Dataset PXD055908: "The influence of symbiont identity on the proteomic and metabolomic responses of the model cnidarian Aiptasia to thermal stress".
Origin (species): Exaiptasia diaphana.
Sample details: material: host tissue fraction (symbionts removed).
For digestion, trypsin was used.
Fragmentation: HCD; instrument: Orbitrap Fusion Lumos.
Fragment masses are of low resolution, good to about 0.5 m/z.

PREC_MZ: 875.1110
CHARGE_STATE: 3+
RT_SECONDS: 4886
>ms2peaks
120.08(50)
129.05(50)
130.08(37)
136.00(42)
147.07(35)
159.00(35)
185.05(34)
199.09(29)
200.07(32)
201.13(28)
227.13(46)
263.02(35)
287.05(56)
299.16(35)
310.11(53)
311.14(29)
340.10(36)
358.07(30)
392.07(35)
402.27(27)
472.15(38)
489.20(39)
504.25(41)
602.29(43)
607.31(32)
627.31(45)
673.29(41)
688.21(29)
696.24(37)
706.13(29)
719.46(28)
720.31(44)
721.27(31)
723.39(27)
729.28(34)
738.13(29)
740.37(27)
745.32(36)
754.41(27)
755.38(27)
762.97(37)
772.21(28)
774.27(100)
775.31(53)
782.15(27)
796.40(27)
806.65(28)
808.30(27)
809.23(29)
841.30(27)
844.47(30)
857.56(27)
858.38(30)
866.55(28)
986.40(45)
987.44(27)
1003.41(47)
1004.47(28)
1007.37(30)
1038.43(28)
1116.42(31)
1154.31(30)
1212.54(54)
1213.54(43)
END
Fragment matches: 402.27 y(4), 489.20 y(5), 602.29 y(6), 673.29 y(7), 774.27 y(8), 986.40 y(10), 1212.54 y(12), 607.31 y(12)^2+, 809.23 y(16)^2+, 844.47 y(17)^2+, 287.05 b(2), 358.07 b(3), 472.15 b(4), 1007.37 b(9), 504.25 b(9)^2+, 1154.31 b(10), 627.31 b(11)^2+, 706.13 b(13)^2+, 782.15 b(7)-17, 120.08 F immonium, 775.31 y(8) 13C, 987.44 y(10) 13C, 1213.54 y(12) 13C
Top candidate: [+57.0215]-NDANPETHAFVASPEIVTALSIGGR
P(correct): 55%
Close rivals: ND[+57.0215]ANPETHAFVASPEIVTALSIGGR [20%]
Precursor neutral mass: 2622.311 Da